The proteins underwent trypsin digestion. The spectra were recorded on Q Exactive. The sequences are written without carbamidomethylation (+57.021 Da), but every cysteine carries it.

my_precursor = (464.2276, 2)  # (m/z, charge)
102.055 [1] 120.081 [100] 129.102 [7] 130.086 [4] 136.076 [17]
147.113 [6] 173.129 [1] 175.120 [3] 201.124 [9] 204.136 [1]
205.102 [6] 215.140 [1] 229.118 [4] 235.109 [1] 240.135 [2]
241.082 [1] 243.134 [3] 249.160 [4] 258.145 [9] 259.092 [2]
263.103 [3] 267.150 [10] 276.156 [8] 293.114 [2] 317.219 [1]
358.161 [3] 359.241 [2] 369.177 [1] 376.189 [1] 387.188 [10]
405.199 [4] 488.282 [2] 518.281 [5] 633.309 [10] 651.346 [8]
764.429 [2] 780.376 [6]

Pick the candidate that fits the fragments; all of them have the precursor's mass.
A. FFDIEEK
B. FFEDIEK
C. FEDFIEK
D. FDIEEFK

FFDIEEK (A). The counts of b and y ions that match are 6 for A, 4 for B, 4 for C and 4 for D.

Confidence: secure
Peak assignments: Imm-F at 120.081, a2 at 267.150, y3-18 at 387.188, y5 at 633.309, internal-DI-28 at 201.124, y2-18 at 258.145, y2 at 276.156, y1-18 at 129.102, y6 at 780.376, y1 at 147.113, y4 at 518.281, y3 at 405.199, internal-DI at 229.118, y1-17 at 130.086, internal-DIE at 358.161, internal-FD at 263.103, internal-IE at 243.134, internal-EE at 259.092, Imm-E at 102.055, internal-FDI at 376.189, internal-EE-18 at 241.082, internal-FD-28 at 235.109, internal-IE-28 at 215.140
Probable co-eluting peptide: YLYEIAR, 2+, precursor 464.25. Ions: y1 at 175.120, y3 at 359.241, y4 at 488.282, y5 at 651.346, y6 at 764.429